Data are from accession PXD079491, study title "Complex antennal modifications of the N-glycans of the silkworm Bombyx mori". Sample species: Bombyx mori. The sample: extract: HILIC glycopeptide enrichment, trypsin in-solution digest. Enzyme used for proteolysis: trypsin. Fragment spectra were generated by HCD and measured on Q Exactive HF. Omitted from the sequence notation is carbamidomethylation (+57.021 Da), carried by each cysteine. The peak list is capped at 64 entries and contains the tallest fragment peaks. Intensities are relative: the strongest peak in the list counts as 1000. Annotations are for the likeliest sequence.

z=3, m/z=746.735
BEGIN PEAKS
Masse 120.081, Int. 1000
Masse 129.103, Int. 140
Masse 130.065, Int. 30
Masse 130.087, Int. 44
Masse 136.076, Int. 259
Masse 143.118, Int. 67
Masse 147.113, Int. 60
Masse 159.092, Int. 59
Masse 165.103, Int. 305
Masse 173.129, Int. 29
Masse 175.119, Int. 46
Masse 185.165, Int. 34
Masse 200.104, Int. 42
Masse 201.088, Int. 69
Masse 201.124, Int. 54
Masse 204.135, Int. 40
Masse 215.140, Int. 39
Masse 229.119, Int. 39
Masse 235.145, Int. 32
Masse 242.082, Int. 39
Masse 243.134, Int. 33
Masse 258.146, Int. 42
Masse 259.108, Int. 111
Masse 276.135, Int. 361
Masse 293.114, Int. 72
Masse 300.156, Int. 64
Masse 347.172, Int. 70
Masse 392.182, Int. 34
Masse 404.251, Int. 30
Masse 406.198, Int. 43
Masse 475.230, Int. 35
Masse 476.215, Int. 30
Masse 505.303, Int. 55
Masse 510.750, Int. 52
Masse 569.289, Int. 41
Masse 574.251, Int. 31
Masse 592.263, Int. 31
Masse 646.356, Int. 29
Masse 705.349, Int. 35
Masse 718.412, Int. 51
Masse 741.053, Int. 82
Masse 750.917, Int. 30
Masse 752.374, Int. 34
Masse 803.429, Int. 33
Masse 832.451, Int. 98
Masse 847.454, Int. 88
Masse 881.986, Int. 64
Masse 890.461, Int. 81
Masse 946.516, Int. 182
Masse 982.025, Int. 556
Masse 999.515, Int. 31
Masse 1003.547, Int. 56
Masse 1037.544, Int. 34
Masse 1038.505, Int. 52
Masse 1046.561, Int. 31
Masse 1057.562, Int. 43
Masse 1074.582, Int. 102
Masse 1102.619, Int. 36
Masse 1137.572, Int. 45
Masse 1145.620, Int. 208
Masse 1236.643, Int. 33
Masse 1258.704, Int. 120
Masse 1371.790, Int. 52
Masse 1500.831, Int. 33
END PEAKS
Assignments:
mz,ion
147.113,y1
404.251,y3
505.303,y4
718.412,y6
847.454,y7
946.516,y8
1074.582,y9
1145.620,y10
1258.704,y11
1371.790,y12
1500.831,y13
750.917,y13(2+)
832.451,y14(2+)
881.986,y15(2+)
276.135,b2
347.172,b3
476.215,b4
129.103,y1-18
130.087,y1-17
258.146,y2-18
1057.562,y9-17
259.108,b2-17
741.053,precursor-17(3+)
173.129,VT-28 internal
200.104,QA internal
201.088,AE internal
201.124,VT internal
215.140,EL-28 internal
229.119,EV internal
243.134,EL internal
293.114,YE internal
300.156,AEV internal
392.182,EVY internal
406.198,YEL internal
120.081,F immonium
136.076,Y immonium
Call: FQAEVYELLAQVENVTKEK
Chance of being right: 0.99
PTMs: none; Formula: C101H160N24O33; Theoretical neutral mass: 2237.1580 Da; Intensity explained: 67%; Protein match: Paramyosin (100174848, B3VTP0); Protein positions: 149-167; Observed mass: 2237.183 Da